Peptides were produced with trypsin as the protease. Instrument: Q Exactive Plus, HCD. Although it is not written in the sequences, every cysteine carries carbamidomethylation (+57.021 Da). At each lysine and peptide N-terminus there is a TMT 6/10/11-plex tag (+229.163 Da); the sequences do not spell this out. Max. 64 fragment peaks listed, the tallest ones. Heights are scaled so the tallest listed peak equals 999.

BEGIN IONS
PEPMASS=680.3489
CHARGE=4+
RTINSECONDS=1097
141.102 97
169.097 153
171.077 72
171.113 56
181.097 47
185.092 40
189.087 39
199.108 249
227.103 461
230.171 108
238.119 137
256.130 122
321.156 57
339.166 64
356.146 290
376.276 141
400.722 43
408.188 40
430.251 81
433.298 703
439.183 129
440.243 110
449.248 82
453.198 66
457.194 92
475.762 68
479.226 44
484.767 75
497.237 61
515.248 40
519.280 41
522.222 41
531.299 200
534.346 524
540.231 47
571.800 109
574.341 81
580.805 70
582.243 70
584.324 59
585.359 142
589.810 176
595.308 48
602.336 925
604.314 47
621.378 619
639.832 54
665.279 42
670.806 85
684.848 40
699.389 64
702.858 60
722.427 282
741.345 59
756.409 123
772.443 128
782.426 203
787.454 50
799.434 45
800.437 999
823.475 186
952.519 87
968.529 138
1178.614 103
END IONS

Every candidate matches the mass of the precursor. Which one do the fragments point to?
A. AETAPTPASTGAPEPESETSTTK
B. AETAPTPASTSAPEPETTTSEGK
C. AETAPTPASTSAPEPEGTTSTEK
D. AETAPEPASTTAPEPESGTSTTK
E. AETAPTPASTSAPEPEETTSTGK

Selected: E, AETAPTPASTSAPEPEETTSTGK. Matches among the b and y ions: 7 for A, 12 for B, 11 for C, 6 for D and 16 for E.

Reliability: 99%
Annotation: b(6) at 800.44, b(4) at 602.34, y(2) at 433.30, y(4) at 621.38, y(3) at 534.35, int. PE at 227.10, int. EPE at 356.15, y(5) at 722.43, int. PT at 199.11, b(6)-H2O at 782.43, b(3) at 531.30, y(6) at 823.48, y(9) 2+ at 589.81, int. AP at 169.10, y(1) at 376.28, b(8) at 968.53, int. PAS-H2O at 238.12, a(6) at 772.44, int. PAS at 256.13, tag ion at 230.17, y(9) at 1178.61, int. AP-CO at 141.10, int. PEET at 457.19, y(7) at 952.52, a(4) at 574.34, b(2) at 430.25, int. ST-H2O at 171.08, y(9)-H2O 2+ at 580.81, int. PEPEE at 582.24, int. PEPE at 453.20, b(5) at 699.39, y(11) 2+ at 702.86, b(4)-H2O at 584.32, int. PT-CO at 171.11, int. PT-H2O at 181.10, int. PASTSA at 515.25, int. ST at 189.09